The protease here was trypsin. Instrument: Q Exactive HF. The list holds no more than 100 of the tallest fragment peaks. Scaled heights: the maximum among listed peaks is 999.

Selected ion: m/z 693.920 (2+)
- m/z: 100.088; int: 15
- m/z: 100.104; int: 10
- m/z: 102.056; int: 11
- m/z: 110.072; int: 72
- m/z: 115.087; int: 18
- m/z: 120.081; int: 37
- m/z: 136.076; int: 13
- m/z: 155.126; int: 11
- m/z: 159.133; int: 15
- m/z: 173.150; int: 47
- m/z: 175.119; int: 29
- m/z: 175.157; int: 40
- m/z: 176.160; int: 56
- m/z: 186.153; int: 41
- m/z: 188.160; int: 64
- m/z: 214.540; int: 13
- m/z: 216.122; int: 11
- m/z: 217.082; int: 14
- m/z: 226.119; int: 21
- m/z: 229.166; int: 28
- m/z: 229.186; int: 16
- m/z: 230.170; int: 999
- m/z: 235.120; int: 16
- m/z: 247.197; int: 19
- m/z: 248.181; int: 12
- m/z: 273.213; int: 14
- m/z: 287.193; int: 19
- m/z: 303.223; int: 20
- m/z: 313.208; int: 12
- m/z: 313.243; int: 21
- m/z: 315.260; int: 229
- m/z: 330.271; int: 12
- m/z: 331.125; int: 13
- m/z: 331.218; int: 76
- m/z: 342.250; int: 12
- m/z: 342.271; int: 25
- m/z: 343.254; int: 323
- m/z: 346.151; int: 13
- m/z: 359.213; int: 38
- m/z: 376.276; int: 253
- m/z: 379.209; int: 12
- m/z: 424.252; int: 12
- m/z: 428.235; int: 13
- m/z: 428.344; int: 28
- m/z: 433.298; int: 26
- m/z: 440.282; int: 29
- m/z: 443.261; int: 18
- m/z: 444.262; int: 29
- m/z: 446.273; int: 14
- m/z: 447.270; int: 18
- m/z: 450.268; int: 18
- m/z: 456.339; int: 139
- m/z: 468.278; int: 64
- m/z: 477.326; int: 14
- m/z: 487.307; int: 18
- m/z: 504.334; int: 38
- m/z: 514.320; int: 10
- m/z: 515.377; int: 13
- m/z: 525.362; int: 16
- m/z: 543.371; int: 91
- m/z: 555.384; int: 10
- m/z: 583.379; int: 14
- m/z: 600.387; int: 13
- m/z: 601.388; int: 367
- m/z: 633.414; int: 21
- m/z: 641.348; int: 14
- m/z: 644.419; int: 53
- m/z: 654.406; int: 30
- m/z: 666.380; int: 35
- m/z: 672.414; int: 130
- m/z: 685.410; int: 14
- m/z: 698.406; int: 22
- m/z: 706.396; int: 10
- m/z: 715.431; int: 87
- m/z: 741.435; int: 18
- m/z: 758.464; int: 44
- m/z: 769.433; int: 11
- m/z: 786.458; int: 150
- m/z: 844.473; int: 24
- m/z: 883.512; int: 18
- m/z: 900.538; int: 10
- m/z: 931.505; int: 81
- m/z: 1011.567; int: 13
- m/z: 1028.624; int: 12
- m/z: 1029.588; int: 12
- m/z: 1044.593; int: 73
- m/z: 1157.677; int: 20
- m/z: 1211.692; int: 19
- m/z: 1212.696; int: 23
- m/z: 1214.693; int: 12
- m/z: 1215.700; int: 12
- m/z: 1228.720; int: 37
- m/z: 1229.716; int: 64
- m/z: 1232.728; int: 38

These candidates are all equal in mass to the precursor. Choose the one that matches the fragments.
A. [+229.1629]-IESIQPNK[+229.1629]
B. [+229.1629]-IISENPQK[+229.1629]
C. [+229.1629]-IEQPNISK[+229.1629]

Choose B, [+229.1629]-IISENPQK[+229.1629].

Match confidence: good
Marked peaks: y1 376.276; y2 504.334; y3 601.388; y4 715.431; y5 844.473; y6 931.505; y7 1044.593; b1 343.254; b2 456.339; b3 543.371; b4 672.414; b5 786.458; b6 883.512; b7 1011.567; y2-17 487.307; y3-18 583.379; y4-17 698.406; b3-18 525.362; b4-18 654.406; b5-17 769.433; a1 315.260; a2 428.344; a3 515.377; a4 644.419; a5 758.464; p-17^2+ 685.410; int. SE 217.082; int. PQ 226.119; int. SEN 331.125; immonium E 102.056; cleaved tag 230.170